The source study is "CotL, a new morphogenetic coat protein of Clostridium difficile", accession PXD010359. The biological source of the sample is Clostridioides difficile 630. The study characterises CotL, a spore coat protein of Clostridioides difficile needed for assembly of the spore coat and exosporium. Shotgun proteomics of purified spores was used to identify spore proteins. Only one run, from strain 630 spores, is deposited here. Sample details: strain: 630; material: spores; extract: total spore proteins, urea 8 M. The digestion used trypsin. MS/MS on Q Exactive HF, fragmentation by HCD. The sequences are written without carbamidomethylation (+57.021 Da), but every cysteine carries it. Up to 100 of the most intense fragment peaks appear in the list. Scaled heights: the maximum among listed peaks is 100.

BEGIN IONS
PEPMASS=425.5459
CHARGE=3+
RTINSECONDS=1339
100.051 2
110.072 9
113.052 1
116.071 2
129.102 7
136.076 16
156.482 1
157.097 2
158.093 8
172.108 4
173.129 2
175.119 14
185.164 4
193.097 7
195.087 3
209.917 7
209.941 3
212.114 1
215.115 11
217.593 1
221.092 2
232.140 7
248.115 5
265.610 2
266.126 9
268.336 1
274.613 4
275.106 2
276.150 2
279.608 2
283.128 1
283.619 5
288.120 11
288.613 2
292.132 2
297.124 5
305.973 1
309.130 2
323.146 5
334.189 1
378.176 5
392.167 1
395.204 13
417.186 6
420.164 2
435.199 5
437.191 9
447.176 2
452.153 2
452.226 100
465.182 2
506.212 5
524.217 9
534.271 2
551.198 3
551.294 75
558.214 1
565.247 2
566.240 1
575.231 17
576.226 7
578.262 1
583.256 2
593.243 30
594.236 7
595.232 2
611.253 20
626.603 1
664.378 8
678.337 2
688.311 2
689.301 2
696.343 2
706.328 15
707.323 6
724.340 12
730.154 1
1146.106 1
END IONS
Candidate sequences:
  GAHGNSSIVGYGR, 0.99
Mods: none
Protein: Amino acid racemase (CD630_28190, Q183Q8)
Location: 283-295
Measured neutral mass: 1273.616 Da
Residues whose order the peaks leave open: G1-H3
Marked peaks: 175.12 = y1+, 232.14 = y2+, 395.20 = y3+, 452.23 = y4+, 551.29 = y5+, 276.15 = y5++, 664.38 = y6+, 266.13 = b3+, 323.15 = b4+, 437.19 = b5+, 524.22 = b6+, 611.25 = b7+, 724.34 = b8+, 158.09 = y1-NH3+, 215.12 = y2-NH3+, 378.18 = y3-NH3+, 435.20 = y4-NH3+, 534.27 = y5-NH3+, 248.12 = b3-H2O+, 420.16 = b5-NH3+, 506.21 = b6-H2O+, 593.24 = b7-H2O+, 297.12 = b7-H2O++, 706.33 = b8-H2O+, 583.26 = a7+, 696.34 = a8+, 129.10 = internal VG-CO, 157.10 = internal VG, 193.10 = internal GY-CO, 195.09 = internal HG, 221.09 = internal GY, 309.13 = internal HGN, 110.07 = H immonium, 136.08 = Y immonium